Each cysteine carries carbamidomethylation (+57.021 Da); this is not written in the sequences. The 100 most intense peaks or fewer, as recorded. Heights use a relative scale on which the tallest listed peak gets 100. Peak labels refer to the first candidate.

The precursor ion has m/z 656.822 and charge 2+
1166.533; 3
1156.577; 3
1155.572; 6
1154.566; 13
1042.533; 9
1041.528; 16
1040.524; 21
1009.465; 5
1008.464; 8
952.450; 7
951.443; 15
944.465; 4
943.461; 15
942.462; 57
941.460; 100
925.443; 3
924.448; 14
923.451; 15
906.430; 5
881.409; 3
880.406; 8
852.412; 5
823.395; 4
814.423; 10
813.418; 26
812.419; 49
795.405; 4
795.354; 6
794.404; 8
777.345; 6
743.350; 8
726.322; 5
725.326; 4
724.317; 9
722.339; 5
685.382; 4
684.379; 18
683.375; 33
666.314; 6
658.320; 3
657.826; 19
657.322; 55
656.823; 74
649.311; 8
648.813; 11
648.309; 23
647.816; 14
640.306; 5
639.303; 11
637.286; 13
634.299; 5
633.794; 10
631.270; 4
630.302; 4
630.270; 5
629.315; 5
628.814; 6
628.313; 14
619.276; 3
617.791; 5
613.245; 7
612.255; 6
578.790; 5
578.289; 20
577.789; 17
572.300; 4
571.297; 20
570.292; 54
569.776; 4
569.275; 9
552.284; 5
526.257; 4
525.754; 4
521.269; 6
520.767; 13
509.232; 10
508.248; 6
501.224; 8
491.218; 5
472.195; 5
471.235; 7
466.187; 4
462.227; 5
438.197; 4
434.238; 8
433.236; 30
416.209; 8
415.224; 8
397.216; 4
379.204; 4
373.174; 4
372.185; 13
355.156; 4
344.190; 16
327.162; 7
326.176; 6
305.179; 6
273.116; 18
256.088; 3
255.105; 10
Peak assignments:
255.105: b3-H2O
256.088: b3-NH3
273.116: b3
305.179: y3
344.190: a4
355.156: b4-NH3
372.185: b4
379.204: internal LHQ
415.224: y4-H2O
416.209: y4-NH3
433.236: y4
434.238: y4 isotope
462.227: y8-H2O++
471.235: y8++
472.195: internal NVEE
501.224: b5
508.248: internal ELHQ
509.232: internal EELH
520.767: y9++
521.269: y9++ isotope
552.284: y5-H2O
569.275: y10-NH3++
569.776: y10-NH3++ isotope
570.292: y5
571.297: y5 isotope
572.300: y5 2nd isotope
577.789: y10++
578.289: y10++ isotope
578.790: y10++ 2nd isotope
612.255: b6-H2O
613.245: b6-NH3
628.313: y11++
628.814: y11++ isotope
629.315: y11++ 2nd isotope
630.270: b6
631.270: b6 isotope
647.816: parent-H2O++
648.309: parent-NH3++
648.813: parent-NH3++ isotope
649.311: parent-NH3++ 2nd isotope
656.823: parent++
657.322: parent++ isotope
657.826: parent++ 2nd isotope
683.375: y6
684.379: y6 isotope
685.382: y6 2nd isotope
726.322: b7-NH3
743.350: b7
794.404: y7-H2O
795.405: y7-H2O isotope
812.419: y7
813.418: y7 isotope
814.423: y7 2nd isotope
852.412: a8
880.406: b8
881.409: b8 isotope
923.451: y8-H2O
924.448: y8-H2O isotope
941.460: y8
942.462: y8 isotope
943.461: y8 2nd isotope
944.465: y8 3rd isotope
1008.464: b9
1009.465: b9 isotope
1040.524: y9
1041.528: y9 isotope
1042.533: y9 2nd isotope
1154.566: y10
1155.572: y10 isotope
1156.577: y10 2nd isotope
1166.533: b11
First choice: GTNVEELHQSAK - 99%
Modifications: none
Theoretical neutral mass: 1311.6419 Da
Bonds covered: 10 of 11
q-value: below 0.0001

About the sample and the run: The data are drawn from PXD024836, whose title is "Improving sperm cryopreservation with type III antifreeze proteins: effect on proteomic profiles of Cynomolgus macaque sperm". Experimental condition: organism: Macaca fascicularis; material: sperm. Proteins were digested with trypsin. These spectra were measured on timsTOF Pro.